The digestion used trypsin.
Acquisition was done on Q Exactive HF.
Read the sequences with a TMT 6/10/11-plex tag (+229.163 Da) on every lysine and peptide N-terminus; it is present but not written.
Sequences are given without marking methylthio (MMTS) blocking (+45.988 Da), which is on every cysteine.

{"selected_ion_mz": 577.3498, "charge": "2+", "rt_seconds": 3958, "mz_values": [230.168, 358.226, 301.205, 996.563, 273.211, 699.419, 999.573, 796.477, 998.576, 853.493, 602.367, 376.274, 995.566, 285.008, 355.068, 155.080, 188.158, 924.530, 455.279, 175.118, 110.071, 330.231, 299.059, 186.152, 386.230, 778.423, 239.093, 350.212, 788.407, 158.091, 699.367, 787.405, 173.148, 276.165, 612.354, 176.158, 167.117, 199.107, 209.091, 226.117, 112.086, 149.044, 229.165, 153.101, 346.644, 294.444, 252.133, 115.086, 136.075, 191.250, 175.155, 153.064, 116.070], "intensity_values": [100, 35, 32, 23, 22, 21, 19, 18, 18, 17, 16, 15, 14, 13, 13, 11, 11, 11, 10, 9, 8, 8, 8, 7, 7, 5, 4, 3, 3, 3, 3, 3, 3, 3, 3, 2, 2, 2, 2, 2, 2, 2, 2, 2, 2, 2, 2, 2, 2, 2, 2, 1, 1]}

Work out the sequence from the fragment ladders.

Charge 2+ and m/z 577.3498 put the neutral mass of the precursor at 1152.685 Da.

Stepping through the y ions from the C-terminus, beginning from water plus a proton (19.018):
y1 376.274: +357.256 = K(+229.16)
y3 602.367: +226.093 = a mass that would fit E + P
y4 699.419: +97.052 = P
y5 796.477: +97.058 = P
y6 853.493: +57.016 = G
Going from the last y ion to the whole peptide (MH+): 300.20 = A with the terminal +229.16

From a start of one proton (1.007), the b ions read from the N-terminal end:
b1 301.205: +300.198 = A with the terminal +229.16
b2 358.226: +57.021 = G
b3 455.279: +97.053 = P
b(n) 778.423: +323.144 = a mass that would fit H + W
The whole peptide (MH+ - H2O) lies 357.26 above the last b ion, matching K(+229.16)

So far the sequence reads AGPP[gap 226.093]K, with masses in place of the unread parts.

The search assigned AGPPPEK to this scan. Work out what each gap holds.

The gap of 226.093 is PE, calculated 226.095.
Total: 1152.691 Da calculated, 1152.685 Da from the precursor.

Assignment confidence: confident
Fragment assignments: y1 (376.274), y3 (602.367), y4 (699.419), y4++ (350.212), y5 (796.477), y6 (853.493), b1 (301.205), b2 (358.226), b3 (455.279), b6 (778.423), a1 (273.211), a2 (330.231), int(GPP) (252.133), cleaved tag (230.168)